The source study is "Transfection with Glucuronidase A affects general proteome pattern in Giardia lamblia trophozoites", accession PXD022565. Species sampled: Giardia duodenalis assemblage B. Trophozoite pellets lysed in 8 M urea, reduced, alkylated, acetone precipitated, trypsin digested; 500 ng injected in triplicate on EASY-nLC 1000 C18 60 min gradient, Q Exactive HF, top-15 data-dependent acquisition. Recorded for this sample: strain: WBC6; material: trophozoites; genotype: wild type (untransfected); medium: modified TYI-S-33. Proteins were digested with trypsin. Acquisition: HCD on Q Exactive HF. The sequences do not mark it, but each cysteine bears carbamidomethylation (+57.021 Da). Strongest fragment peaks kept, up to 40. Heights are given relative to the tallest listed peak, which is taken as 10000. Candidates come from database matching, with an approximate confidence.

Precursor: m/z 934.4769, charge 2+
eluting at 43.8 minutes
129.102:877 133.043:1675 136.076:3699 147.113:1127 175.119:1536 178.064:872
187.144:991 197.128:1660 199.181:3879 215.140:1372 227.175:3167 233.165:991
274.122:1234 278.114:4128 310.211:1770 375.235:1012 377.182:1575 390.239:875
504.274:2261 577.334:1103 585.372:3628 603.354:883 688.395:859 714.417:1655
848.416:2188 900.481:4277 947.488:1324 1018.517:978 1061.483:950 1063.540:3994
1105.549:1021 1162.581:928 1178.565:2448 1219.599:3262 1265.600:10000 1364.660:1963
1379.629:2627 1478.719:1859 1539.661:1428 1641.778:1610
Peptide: LIYNVSDYGEEPLSLR (near certain)
Mods: none | Calculated monoisotopic mass: 1866.9363 Da | Error: +1.6 ppm | Matched intensity: 62% | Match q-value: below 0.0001 | Precursor neutral mass: 1866.939 Da | Residues the ladder does not order: G9-E10, P12-L13, S14-L15
Ion assignments:
ion	m/z
y1	175.12
y3	375.24
y5	585.37
y6	714.42
y8	900.48
y9	1063.54
y10	1178.57
y11	1265.60
y12	1364.66
y13	1478.72
y14	1641.78
b2	227.18
b3	390.24
b5	603.35
a2	199.18
int YN	278.11
int YNV	377.18
imm(Y)	136.08